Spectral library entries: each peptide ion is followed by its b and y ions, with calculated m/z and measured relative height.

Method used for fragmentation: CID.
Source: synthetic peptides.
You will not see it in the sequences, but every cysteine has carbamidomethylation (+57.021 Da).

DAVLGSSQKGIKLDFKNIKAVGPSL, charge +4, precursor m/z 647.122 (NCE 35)
187.071:68 b2
219.134:13 y2
286.140:349 b3
316.187:49 y3
336.208:1 y7 2+
373.208:107 y4
392.750:5 y8 2+
395.559:9 b12 3+
399.224:90 b4
430.247:8 y12 3+
433.254:5 b13 3+
443.735:9 b9 2+
449.771:28 y9 2+
456.245:25 b5
467.942:6 y13 3+
471.596:7 b14 3+
472.246:36 b10 2+
472.277:36 y5
510.640:9 y14 3+
513.819:44 y10 2+
520.619:12 b15 3+
528.788:18 b11 2+
543.277:67 b6
543.314:67 y6
563.317:32 b16 3+
587.353:973 y11 2+
592.835:47 b12 2+
601.332:367 b17 3+
610.040:253 y17 3+
630.309:91 b7
639.026:8 b18 3+
649.377:18 b13 2+
671.409:256 y7
681.725:147 b19 3+
681.737:147 y19 3+
705.404:64 b20 3+
706.891:1000 b14 2+
729.755:61 y21 3+
757.434:779 b22 3+
765.456:38 y14 2+
780.425:105 b15 2+
784.493:136 y8
789.785:94 b23 3+
844.473:495 b16 2+
850.509:69 y16 2+
886.463:13 b9
898.536:308 y9
901.494:18 b17 2+
914.556:34 y17 2+
943.484:16 b10
958.036:34 b18 2+
978.586:9 y18 2+
1022.083:12 b19 2+
1022.102:12 y19 2+
1026.631:10 y10
1056.568:70 b11
1057.602:40 b20 2+
1065.618:5 y20 2+
1094.128:11 y21 2+
1107.136:8 b21 2+
1135.647:8 b22 2+
1150.670:4 y22 2+
1173.699:8 y11
1184.663:5 b12
1227.689:7 b24 2+
1288.726:2 y12
1297.747:2 b13
1401.810:1 y13
1412.774:1 b14

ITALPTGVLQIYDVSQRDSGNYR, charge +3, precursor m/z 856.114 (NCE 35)
255.127:1 y4 2+
286.176:19 b3
298.643:1 y5 2+
338.182:1 y2
356.156:1 y6 2+
399.260:39 b4
434.207:1 y7 2+
496.313:1 b5
498.236:1 y8 2+
509.247:1 y4
541.752:3 y9 2+
591.286:5 y10 2+
596.279:6 y5
597.361:5 b6
648.800:1 y11 2+
654.382:1 b7
711.306:1 y6
730.332:6 y12 2+
753.451:6 b8
786.874:4 y13 2+
907.445:20 y15 2+
928.517:2 b17 2+
956.979:10 y16 2+
985.490:25 y17 2+
986.031:25 b18 2+
994.593:2 b10
995.465:1 y8
1029.547:1 b19 2+
1036.014:19 y18 2+
1084.540:1000 y19 2+
1107.677:2 b11
1115.079:1 b21 2+
1141.082:40 y20 2+
1176.601:166 y21 2+
1181.566:4 y10
1196.611:1 b22 2+
1227.125:17 y22 2+
1270.741:1 b12
1385.767:1 b13
1459.656:1 y12
1484.836:1 b14
1572.740:2 y13
1699.927:1 b16

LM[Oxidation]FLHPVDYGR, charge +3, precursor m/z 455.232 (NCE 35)
175.119:117 y1
198.106:10 y3 2+
232.140:8 y2
261.127:141 b2
305.153:2 y5 2+
329.673:28 b5 2+
353.680:457 y6 2+
378.199:11 b6 2+
395.204:113 y3
408.195:53 b3
422.209:232 y7 2+
427.733:63 b7 2+
478.751:84 y8 2+
485.247:45 b8 2+
510.231:175 y4
521.279:28 b4
552.285:1000 y9 2+
595.289:30 b10 2+
609.299:48 y5
625.803:363 y10 2+
658.338:180 b5
706.352:255 y6
755.391:1 b6
843.411:22 y7
854.459:1 b7
956.495:1 y8

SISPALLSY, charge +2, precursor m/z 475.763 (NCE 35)
182.081:133 y1
201.123:77 b2
269.113:377 y2
288.155:51 b3
382.197:673 y3
385.208:42 b4
456.245:60 b5
495.281:67 y4
566.318:6 y5
569.329:1000 b6
663.371:98 y6
682.413:488 b7
750.403:89 y7
769.445:177 b8

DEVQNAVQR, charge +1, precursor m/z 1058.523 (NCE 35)
303.178:3 y2
344.145:14 b3
402.246:11 y3
472.204:6 b4
473.283:30 y4
586.247:11 b5
587.326:26 y5
657.284:83 b6
715.385:18 y6
756.352:25 b7
814.453:532 y7
884.411:4 b8
943.496:1000 y8

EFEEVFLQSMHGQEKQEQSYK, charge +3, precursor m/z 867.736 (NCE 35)
263.137:1 y4 2+
277.118:17 b2
310.176:7 y2
391.688:4 y6 2+
397.208:18 y3
406.161:24 b3
455.735:15 y7 2+
520.256:12 y8 2+
525.267:14 y4
535.203:34 b4
584.286:6 y9 2+
612.796:73 y10 2+
634.272:38 b5
654.309:17 y5
681.326:108 y11 2+
746.846:43 y12 2+
781.340:46 b6
782.368:77 y6
790.362:257 y13 2+
846.372:135 b14 2+
854.391:175 y14 2+
894.424:27 b7
910.933:435 y15 2+
974.449:5 b16 2+
984.468:1000 y16 2+
1022.483:57 b8
1034.002:337 y17 2+
1038.970:11 b17 2+
1039.505:23 y8
1098.523:225 y18 2+
1103.000:21 b18 2+
1109.515:48 b9
1146.516:15 b19 2+
1163.044:254 y19 2+
1224.585:29 y10
1228.047:25 b20 2+
1236.579:78 y20 2+
1240.555:9 b10
1361.644:13 y11
1377.614:16 b11
1434.636:16 b12
1492.685:3 y12
1562.694:1 b13
1691.737:11 b14

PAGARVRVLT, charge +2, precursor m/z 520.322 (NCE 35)
169.097:56 b2
226.119:38 b3
227.132:14 b5 2+
233.150:40 y2
294.197:4 y5 2+
297.156:26 b4
332.218:16 y3
354.717:474 b7 2+
372.248:14 y6 2+
404.251:365 b8 2+
407.767:40 y7 2+
436.277:118 y8 2+
453.257:68 b5
460.793:1000 b9 2+
471.796:118 y9 2+
488.319:117 y4
552.325:18 b6
587.388:109 y5
708.426:27 b7
743.489:4 y6
807.495:15 b8
814.526:10 y7
871.547:26 y8
920.579:200 b9
942.584:5 y9

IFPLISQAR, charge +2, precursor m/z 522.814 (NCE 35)
175.119:5 y1
231.127:1 y4 2+
246.156:23 y2
261.160:117 b2
358.213:8 b3
374.215:17 y3
392.737:1000 y7 2+
461.247:50 y4
466.272:19 y8 2+
471.297:16 b4
574.331:24 y5
584.381:43 b5
671.413:14 b6
687.415:12 y6
784.468:365 y7
799.471:23 b7
870.508:10 b8
931.536:2 y8

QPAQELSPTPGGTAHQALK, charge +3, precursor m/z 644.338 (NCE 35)
226.119:4 b2
230.150:4 y4 2+
260.197:7 y2
297.156:19 b3
331.234:13 y3
334.198:6 y6 2+
384.722:11 y7 2+
413.233:17 y8 2+
425.214:15 b4
459.293:21 y4
490.270:474 y10 2+
540.793:15 y11 2+
554.257:8 b5
589.320:209 y12 2+
596.352:34 y5
632.836:1000 y13 2+
667.341:27 b6
667.389:27 y6
689.378:235 y14 2+
753.899:165 y15 2+
754.373:121 b7
768.436:14 y7
817.928:16 y16 2+
825.458:23 y8
836.408:10 b17 2+
851.426:8 b8
853.447:76 y17 2+
882.479:28 y9
892.950:29 b18 2+
901.973:5 y18 2+
952.473:35 b9
979.532:131 y10
1049.526:1 b10
1080.580:5 y11
1106.548:1 b11
1177.632:5 y12
1264.617:2 b13
1264.664:2 y13
1472.713:1 b15

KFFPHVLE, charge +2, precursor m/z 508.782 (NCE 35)
148.060:35 y1
249.140:2 y4 2+
261.145:292 y2
276.171:46 b2
329.179:168 b5 2+
360.213:38 y3
371.200:34 y6 2+
378.713:681 b6 2+
423.239:201 b3
435.255:1000 b7 2+
444.734:21 y7 2+
497.272:71 y4
520.292:19 b4
594.325:500 y5
657.351:252 b5
741.393:227 y6
756.419:558 b6
869.503:108 b7
888.461:353 y7

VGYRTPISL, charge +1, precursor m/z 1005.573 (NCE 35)
320.160:33 b3
332.218:27 y3
429.271:259 y4
476.262:1000 b4
530.318:233 y5
577.309:604 b5
674.362:48 b6
686.420:168 y6
787.446:302 b7
849.483:181 y7
874.478:884 b8
906.504:45 y8